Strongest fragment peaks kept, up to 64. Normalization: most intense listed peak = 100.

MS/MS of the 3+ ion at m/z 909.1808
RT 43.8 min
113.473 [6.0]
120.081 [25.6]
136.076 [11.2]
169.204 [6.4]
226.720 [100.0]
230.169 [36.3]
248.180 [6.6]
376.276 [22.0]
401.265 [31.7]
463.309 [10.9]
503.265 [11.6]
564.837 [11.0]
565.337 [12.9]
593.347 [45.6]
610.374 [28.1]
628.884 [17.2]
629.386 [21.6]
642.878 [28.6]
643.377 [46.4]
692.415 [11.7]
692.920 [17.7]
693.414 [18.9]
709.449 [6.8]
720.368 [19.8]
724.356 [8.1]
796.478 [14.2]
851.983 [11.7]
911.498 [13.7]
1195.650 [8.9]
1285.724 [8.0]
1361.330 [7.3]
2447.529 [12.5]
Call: [TMT6plex]-VK[TMT6plex]DTPEGVVFGNLDSVFSK[TMT6plex]
Reliability: 99%
Other contenders: -
PTMs: a TMT 6/10/11-plex tag on the N-terminus, a TMT 6/10/11-plex tag on K2 and a TMT 6/10/11-plex tag on K19 | Calculated monoisotopic mass: 2724.5307 Da | Precursor mass error: -3.7 ppm | Bond coverage: 12 of 18 | Precursor neutral mass: 2724.521 Da
Interpreted peaks:
* 593.347 = b7++
* 230.169 = intact tag
* 401.265 = b3++
* 642.878 = b8++
* 610.374 = y3
* 120.081 = Imm-F
* 376.276 = y1
* 693.414 = b9++ 13C2
* 692.920 = b9++ 13C
* 796.478 = y5
* 911.498 = y6
* 565.337 = b6++ 13C
* 692.415 = b9++
* 564.837 = b6++
* 463.309 = y2
* 1195.650 = y9
* 709.449 = y4

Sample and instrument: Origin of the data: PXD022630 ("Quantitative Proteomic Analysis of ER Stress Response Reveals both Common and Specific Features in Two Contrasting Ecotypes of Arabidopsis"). The biological material was derived from Arabidopsis thaliana. Recorded for this sample: material: whole seedlings. The protease used was trypsin. Fragment spectra were generated by HCD and measured on Q Exactive.